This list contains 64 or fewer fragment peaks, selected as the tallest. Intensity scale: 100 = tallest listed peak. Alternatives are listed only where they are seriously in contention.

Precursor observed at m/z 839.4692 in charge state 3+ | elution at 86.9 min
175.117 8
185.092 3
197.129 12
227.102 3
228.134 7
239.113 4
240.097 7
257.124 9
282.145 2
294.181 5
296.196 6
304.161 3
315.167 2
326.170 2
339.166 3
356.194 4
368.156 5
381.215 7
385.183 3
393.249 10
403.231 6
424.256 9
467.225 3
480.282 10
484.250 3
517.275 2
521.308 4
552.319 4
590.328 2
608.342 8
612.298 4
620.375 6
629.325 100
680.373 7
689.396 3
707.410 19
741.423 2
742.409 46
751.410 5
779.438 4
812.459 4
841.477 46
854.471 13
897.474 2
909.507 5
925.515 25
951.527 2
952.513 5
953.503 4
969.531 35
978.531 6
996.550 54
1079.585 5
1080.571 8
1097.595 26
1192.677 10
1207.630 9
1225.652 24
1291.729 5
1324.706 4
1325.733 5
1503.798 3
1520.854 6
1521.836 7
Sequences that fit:
1) SPPVVGAVFAAPVVQQQVIPEVER: 0.99
PTMs: none; Chemical formula: C115H186N30O33; Share of listed intensity explained: 88%; Cleavages seen: 19 of 23; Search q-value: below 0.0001; Order taken from the database: S1-P2, G6-A7, P12-V13, P20-E21
Fragment annotation: 629.325 -> y5, 996.550 -> b11, 841.477 -> y7, 742.409 -> y6, 969.531 -> y8, 1097.595 -> y9, 925.515 -> b10, 1225.652 -> y10, 707.410 -> b8, 854.471 -> b9, 197.129 -> int. PV, 393.249 -> int. PPVV, 1192.677 -> b13, 480.282 -> b5, 424.256 -> int. PVVQ, 257.124 -> int. QQ, 1207.630 -> y10-H2O, 608.342 -> b7, 1080.571 -> y9-NH3, 175.117 -> y1, 381.215 -> b4, 680.373 -> int. PVVQQQ, 228.134 -> int. VQ, 1520.854 -> y13, 978.531 -> b11-H2O, 403.231 -> y3, 296.196 -> int. PVV, 294.181 -> int. PPV, 952.513 -> y8-NH3, 1291.729 -> b14, 1079.585 -> y9-H2O, 356.194 -> int. VQQ, 521.308 -> int. PPVVGA, 612.298 -> y5-NH3, 484.250 -> int. VQQQ, 689.396 -> b8-H2O, 227.102 -> int. PE, 185.092 -> b2, 304.161 -> y2, 385.183 -> int. QQQ, 282.145 -> b3, 590.328 -> b7-H2O, 326.170 -> int. PEV, 951.527 -> y8-H2O, 315.167 -> y5 2+

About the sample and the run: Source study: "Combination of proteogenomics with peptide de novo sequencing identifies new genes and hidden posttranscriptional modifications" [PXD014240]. The sample derives from Sordaria macrospora. Sample conditions: strain: R19027 (wild type); genotype: wild type; genome: PRJNA391581; material: mycelium; time: 7 days; medium: BMM liquid medium; method: trypsin digestion, pH 8. The proteins underwent trypsin digestion.